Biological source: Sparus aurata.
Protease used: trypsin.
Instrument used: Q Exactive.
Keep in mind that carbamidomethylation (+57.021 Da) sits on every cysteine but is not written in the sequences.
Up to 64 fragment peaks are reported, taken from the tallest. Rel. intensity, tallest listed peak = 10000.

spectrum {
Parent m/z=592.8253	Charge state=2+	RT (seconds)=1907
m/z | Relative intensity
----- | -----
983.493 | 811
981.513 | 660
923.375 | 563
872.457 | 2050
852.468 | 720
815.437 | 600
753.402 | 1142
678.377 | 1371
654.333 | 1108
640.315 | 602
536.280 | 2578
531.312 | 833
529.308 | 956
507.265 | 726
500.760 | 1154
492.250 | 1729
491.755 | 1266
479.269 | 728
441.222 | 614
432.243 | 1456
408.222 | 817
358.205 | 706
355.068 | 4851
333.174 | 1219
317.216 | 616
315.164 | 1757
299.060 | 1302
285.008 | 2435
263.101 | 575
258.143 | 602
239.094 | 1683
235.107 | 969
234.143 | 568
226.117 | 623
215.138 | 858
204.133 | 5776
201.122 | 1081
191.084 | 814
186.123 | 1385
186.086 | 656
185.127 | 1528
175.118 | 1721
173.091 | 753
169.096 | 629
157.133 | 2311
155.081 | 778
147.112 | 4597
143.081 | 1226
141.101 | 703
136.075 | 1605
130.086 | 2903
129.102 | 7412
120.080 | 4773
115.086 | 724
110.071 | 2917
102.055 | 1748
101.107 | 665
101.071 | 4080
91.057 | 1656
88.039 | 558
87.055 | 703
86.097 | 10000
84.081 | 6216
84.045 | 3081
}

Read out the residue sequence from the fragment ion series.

The precursor m/z of 592.8253 at charge 2+ translates to a neutral mass of 1183.636 Da.

From a start of water plus a proton (19.018), the y ions read from the C-terminal end:
y1 147.112: +128.094 = K
y2 204.133: +57.021 = G
y3 333.174: +129.041 = E
y4 432.243: +99.069 = V
y5 531.312: +99.069 = V
y6 678.377: +147.065 = F
y7 815.437: +137.060 = H
y8 872.457: +57.020 = G
Gap from the last y ion to MH+: 312.19 = a gap consistent with R + R

b series, read from the N-terminus, beginning at a proton (1.007):
b2 185.127: +184.120 = a gap (could be A + L/I, in either order)
b ion 507.265: +322.138 = a stretch of undetermined residues
b ion 654.333: +147.068 = F
b ion 753.402: +99.069 = V
b ion 852.468: +99.066 = V
b ion 981.513: +129.045 = E
Gap from the last b ion to MH+ - H2O: 185.12 = a gap (could be G + K, in either order)

Given the precursor mass, the b ion at 185.127 and the y ion at 872.457 break bonds that are 128.07 apart: Q

Sequence with mass gaps: <184.120>QGHFVVEGK.

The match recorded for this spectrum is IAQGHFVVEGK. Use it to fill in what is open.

184.120: IA, 184.121 by calculation
Total: 1183.635 Da calculated, 1183.636 Da from the precursor.

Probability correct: 0.99
Peak labels:
86.097,imm L/I
129.102,y1-H2O
84.081,imm K-NH3
204.133,y2
120.080,imm F
147.112,y1
101.071,imm Q
84.045,imm E-H2O
110.071,imm H
130.086,y1-NH3
536.280,y10++
157.133,a2
872.457,y8
315.164,y3-H2O
102.055,imm E
492.250,y9-NH3++
185.127,b2
432.243,y4
186.123,y2-H2O
678.377,y6
491.755,y9-H2O++
333.174,y3
500.760,y9++
753.402,b7
654.333,b6
531.312,y5
408.222,y7++
983.493,y9-NH3
479.269,a5
507.265,b5
852.468,b8
101.107,imm K
981.513,b9
186.086,internal QG
441.222,internal GHFV
815.437,y7